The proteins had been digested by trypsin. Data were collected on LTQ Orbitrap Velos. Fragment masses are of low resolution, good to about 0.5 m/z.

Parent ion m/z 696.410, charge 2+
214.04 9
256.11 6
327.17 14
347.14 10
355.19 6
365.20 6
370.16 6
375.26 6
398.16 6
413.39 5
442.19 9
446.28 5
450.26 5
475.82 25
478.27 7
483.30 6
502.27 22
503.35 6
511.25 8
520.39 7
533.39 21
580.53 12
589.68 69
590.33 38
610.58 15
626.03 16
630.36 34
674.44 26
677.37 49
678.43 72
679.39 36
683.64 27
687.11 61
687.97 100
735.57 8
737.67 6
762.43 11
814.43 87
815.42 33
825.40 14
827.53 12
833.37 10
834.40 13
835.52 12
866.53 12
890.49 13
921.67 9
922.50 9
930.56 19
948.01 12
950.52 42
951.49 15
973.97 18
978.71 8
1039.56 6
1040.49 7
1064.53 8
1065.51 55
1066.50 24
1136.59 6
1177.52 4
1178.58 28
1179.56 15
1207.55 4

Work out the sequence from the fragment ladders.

Precursor m/z 696.410, charge 2+, neutral mass 1390.805 Da.

y ions, from the C-terminus, starting at water plus a proton (19.018):
y 256.11: +237.09 = unidentified residues
y 355.19: +99.08 = V
y 502.27: +147.08 = F
y 630.36: +128.09 = K/Q
y 814.43: +184.07 = a mass that would fit A + L/I, or P + S
y 950.52: +136.09 = unidentified residues
y 1065.51: +114.99 = D
y 1178.58: +113.07 = L/I
Delta mass, final y ion to intact peptide (MH+): 213.23 = a mass that would fit G + R, or N + V

b-ion ladder, read starting at the N-terminus, from a single proton (1.007):
b2 214.04: +213.03 = a mass that would fit G + R, or N + V
b3 327.17: +113.13 = L/I
b4 442.19: +115.02 = D
b 762.43: +320.24 = tentatively C(+57.02) + C(+57.02)
b 890.49: +128.06 = K/Q
b 1136.59: +246.10 = a mass that would fit D + M, or F + V, or M(+15.99) + V
b 1207.55: +70.96 = A
Step from the last b ion to MH+ less water: 166.25 = unidentified residues

These steps get as far as <gap 213.03>LD<gap 136.09><gap 184.07>(K/Q)FVA<gap 166.25>, leaving the gaps open. L is written for L/I.

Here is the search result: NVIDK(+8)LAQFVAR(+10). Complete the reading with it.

213.03 Da is NV, whose residues add up to 213.111.
136.09 Da is K(+8), whose residues add up to 136.109.
184.07 Da is LA, whose residues add up to 184.121.
166.25 Da is R(+10), whose residues add up to 166.109.
Total: 1390.805 Da calculated, 1390.805 Da from the precursor.

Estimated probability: 99%
Matched peaks: 814.43 y(7), 589.68 y(10)^2, 687.11 p-H2O^2, 1065.51 y(9), 950.52 y(8), 630.36 y(5), 815.42 y(7) iso1, 1178.58 y(10), 674.44 b(6)-NH3, 475.82 y(8)^2, 1066.50 y(9) iso1, 502.27 y(4), 533.39 y(9)^2, 951.49 y(8) iso1, 1179.56 y(10) iso1, 327.17 b(3), 890.49 b(8), 762.43 b(7), 214.04 b(2), 442.19 b(4), 355.19 y(3), 503.35 y(4) iso1, 256.11 y(2), 1136.59 b(10), 1207.55 b(11)